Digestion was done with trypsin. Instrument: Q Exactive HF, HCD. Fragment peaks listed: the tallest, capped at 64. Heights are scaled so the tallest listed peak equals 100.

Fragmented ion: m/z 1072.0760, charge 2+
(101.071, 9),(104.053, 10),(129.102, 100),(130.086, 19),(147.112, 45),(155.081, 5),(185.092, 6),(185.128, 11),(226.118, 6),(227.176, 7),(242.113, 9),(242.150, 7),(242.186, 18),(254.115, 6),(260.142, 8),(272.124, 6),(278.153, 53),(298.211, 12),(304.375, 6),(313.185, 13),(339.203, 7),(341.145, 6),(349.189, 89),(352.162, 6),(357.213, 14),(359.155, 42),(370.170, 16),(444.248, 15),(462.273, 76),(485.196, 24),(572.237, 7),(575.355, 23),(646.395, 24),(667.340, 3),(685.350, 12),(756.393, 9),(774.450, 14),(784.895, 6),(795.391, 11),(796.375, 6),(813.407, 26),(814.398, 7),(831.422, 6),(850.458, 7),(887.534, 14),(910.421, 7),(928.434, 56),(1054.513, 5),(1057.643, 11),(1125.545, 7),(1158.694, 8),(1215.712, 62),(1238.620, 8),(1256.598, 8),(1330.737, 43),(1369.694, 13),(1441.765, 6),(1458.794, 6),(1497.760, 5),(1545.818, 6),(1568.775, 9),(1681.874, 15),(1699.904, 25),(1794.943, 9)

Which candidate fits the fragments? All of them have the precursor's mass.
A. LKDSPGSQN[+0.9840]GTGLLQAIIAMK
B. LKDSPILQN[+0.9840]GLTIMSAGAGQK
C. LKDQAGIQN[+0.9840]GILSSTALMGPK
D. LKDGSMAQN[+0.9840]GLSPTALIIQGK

Candidate A.

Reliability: 99%
Peak identities:
m/z 147.112: y1+
m/z 278.153: y2+
m/z 349.189: y3+
m/z 462.273: y4+
m/z 575.355: y5+
m/z 646.395: y6+
m/z 774.450: y7+
m/z 887.534: y8+
m/z 1057.643: y10+
m/z 1158.694: y11+
m/z 1215.712: y12+
m/z 1330.737: y13+
m/z 1458.794: y14+
m/z 1545.818: y15+
m/z 1699.904: y17+
m/z 850.458: y17++
m/z 242.186: b2+
m/z 357.213: b3+
m/z 444.248: b4+
m/z 685.350: b7+
m/z 813.407: b8+
m/z 928.434: b9+
m/z 1256.598: b13+
m/z 1369.694: b14+
m/z 1497.760: b15+
m/z 1568.775: b16+
m/z 784.895: b16++
m/z 1681.874: b17+
m/z 1794.943: b18+
m/z 129.102: y1-H2O+
m/z 130.086: y1-NH3+
m/z 260.142: y2-H2O+
m/z 1441.765: y14-NH3+
m/z 339.203: b3-H2O+
m/z 667.340: b7-H2O+
m/z 795.391: b8-H2O+
m/z 796.375: b8-NH3+
m/z 910.421: b9-H2O+
m/z 155.081: int(PG)
m/z 185.092: int(SP)
m/z 185.128: int(AI)
m/z 227.176: int(LL)
m/z 242.113: int(SPG)
m/z 242.150: int(LQ)
m/z 298.211: int(AII)
m/z 313.185: int(LQA)
m/z 370.170: int(PGSQ)
m/z 485.196: int(PGSQN[+0.9840])
m/z 101.071: imm. Q
m/z 104.053: imm. M